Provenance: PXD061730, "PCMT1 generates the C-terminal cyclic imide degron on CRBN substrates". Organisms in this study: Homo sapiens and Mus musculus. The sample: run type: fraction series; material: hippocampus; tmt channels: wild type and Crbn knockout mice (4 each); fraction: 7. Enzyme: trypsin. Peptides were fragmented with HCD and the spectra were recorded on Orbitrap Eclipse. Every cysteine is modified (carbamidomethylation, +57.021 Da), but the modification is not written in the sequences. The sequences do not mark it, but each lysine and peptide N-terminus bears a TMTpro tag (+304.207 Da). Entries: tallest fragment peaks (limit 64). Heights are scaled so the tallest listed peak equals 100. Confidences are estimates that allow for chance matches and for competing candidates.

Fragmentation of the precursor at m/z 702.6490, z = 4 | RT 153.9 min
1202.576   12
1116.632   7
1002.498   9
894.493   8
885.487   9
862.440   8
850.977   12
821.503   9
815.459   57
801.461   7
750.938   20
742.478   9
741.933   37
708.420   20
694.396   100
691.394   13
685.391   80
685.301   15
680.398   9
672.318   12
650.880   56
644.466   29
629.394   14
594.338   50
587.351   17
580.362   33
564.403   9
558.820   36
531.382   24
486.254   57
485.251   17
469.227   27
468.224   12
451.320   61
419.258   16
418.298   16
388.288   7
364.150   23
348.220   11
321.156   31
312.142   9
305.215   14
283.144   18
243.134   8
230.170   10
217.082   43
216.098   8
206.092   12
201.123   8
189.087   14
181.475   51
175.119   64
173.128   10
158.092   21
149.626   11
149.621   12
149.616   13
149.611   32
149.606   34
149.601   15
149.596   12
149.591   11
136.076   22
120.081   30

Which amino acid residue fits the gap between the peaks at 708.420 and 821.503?
The separation is 113.083, consistent with leucine or isoleucine (L/I) at residue mass 113.084.

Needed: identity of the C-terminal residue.
Lysine, written K.

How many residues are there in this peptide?
20 residues in total.

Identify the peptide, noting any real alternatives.
RLEGQVEALSLEASQALQEK, 98%

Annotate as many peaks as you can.
| m/z | ion |
|---|---|
| 451.320 | y1 |
| 580.362 | y2 |
| 708.420 | y3 |
| 821.503 | y4 |
| 1116.632 | b7 |
| 558.820 | b7²⁺ |
| 594.338 | b8²⁺ |
| 650.880 | b9²⁺ |
| 694.396 | b10²⁺ |
| 750.938 | b11²⁺ |
| 815.459 | b12²⁺ |
| 850.977 | b13²⁺ |
| 894.493 | b14²⁺ |
| 691.394 | y3-NH3 |
| 685.391 | b10-H2O²⁺ |
| 741.933 | b11-H2O²⁺ |
| 885.487 | b14-H2O²⁺ |
| 173.128 | int(LS-CO) |
| 201.123 | int(LS) |
| 216.098 | int(SQ) |
| 243.134 | int(LE) |
| 305.215 | whole tag |